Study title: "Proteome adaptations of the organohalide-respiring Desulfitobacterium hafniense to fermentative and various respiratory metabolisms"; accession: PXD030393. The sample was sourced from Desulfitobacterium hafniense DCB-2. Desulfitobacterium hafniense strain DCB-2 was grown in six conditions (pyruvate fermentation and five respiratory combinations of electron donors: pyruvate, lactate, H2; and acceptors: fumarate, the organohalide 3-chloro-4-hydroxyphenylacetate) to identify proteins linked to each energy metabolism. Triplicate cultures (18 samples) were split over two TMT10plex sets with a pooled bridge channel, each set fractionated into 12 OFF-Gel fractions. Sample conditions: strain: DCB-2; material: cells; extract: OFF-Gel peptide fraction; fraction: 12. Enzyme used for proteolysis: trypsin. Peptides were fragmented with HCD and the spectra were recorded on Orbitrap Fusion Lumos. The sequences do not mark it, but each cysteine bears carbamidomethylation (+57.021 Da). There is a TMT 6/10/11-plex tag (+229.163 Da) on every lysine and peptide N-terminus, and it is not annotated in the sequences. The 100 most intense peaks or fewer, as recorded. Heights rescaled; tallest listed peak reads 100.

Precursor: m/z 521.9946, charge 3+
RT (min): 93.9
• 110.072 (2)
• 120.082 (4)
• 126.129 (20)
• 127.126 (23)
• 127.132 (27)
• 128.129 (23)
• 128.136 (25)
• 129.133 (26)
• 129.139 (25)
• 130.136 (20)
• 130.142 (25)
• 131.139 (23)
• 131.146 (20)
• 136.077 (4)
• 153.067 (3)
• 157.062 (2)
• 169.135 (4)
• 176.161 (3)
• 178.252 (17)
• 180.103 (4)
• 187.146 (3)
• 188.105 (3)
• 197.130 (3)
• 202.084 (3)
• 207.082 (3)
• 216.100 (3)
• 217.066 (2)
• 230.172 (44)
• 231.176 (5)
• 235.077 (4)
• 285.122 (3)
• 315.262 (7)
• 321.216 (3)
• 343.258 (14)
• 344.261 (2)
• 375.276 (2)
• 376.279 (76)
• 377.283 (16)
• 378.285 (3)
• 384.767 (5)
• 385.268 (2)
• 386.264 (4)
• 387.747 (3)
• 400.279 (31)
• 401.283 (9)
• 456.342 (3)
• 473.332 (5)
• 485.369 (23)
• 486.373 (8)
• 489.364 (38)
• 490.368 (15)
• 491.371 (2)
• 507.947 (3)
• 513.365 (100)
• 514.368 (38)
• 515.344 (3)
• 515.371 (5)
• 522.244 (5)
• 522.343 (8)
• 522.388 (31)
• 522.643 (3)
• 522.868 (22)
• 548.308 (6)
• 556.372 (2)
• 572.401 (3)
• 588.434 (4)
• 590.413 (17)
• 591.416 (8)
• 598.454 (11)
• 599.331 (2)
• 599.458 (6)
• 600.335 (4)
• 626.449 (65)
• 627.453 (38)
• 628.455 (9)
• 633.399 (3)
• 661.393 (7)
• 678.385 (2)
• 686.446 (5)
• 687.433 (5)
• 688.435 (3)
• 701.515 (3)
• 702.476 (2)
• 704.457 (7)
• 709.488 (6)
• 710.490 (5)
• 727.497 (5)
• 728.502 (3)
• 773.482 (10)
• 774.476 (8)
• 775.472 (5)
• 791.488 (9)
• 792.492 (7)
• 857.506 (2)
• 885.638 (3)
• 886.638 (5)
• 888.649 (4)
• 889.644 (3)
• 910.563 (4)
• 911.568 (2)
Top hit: LGLIM(+15.99)SNTLK
Posterior probability: 99%
Bond coverage: 9 of 9 | Protein match: histidine kinase (Dhaf_2790, B8FX95) | Residues: 20-29 | Species: Desulfitobacterium hafniense | Residues the ladder does not order: none
Ion assignments: y1 +K at 376.279, y2 +L at 489.364, y3 +T at 590.413, y4 +N at 704.457, y5 +S at 791.488, b1 +L at 343.258, b2 +G at 400.279, b3 +L at 513.365, b4 +I at 626.449, b5 +M(+15.99) at 773.482, y3-H2O at 572.401, y4-H2O at 686.446, y4-NH3 at 687.433, b5-CH4SO at 709.488, b7-CH4SO at 910.563, a1 at 315.262, a3 at 485.369, a4 at 598.454, int(NT-CO) at 188.105, int(SN) at 202.084, int(M(+15.99)S-CO) at 207.082, int(NT) at 216.100, int(M(+15.99)S-H2O) at 217.066, int(M(+15.99)S) at 235.077, cleaved tag at 230.172, reporter at 126.129, reporter at 127.126, reporter at 127.132, reporter at 128.129, reporter at 128.136, reporter at 129.133, reporter at 129.139, reporter at 130.136, reporter at 130.142, reporter at 131.139, reporter at 131.146, cleaved tag isotope at 231.176, b1 isotope at 344.261, y1 isotope at 377.283, y1 2nd isotope at 378.285, b2 isotope at 401.283, a3 isotope at 486.373, y2 isotope at 490.368, y2 2nd isotope at 491.371, b3 isotope at 514.368, b3 2nd isotope at 515.371, y3 isotope at 591.416, a4 isotope at 599.458, b4 isotope at 627.453, b4 2nd isotope at 628.455, y4-NH3 isotope at 688.435, b5-CH4SO isotope at 710.490, y5 isotope at 792.492, b7-CH4SO isotope at 911.568